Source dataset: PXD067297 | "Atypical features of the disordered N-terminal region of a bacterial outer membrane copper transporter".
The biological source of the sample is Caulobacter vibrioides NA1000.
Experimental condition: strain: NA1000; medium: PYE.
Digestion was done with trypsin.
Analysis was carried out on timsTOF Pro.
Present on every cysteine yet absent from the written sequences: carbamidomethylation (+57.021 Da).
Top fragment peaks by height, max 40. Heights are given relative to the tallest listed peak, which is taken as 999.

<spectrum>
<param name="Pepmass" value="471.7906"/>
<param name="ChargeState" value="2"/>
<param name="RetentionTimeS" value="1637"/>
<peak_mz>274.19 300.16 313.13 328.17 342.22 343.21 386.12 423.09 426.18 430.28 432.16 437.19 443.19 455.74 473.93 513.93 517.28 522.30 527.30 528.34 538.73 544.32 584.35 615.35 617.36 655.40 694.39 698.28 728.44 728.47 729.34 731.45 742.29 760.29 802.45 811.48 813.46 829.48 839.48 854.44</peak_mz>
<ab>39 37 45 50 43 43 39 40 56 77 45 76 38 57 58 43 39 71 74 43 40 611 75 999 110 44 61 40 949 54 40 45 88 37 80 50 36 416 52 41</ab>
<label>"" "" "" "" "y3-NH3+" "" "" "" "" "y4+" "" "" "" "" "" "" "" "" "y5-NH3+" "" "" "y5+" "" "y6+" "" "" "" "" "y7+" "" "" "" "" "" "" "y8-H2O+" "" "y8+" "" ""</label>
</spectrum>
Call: LTIANAALR (prob. 99%)
Elemental formula: C41H75N13O12 | Precursor mass error: +0.9 ppm | Share of listed intensity explained: 66% | Bonds covered: 5 of 8 | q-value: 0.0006 | Source protein: NAD-specific glutamate dehydrogenase GdhZ (gdhZ, A0A0H3C571) | Location: 1593-1601 | Protein's organism: Caulobacter vibrioides | Measured neutral mass: 941.567 Da | Residues the ladder does not order: A6-R9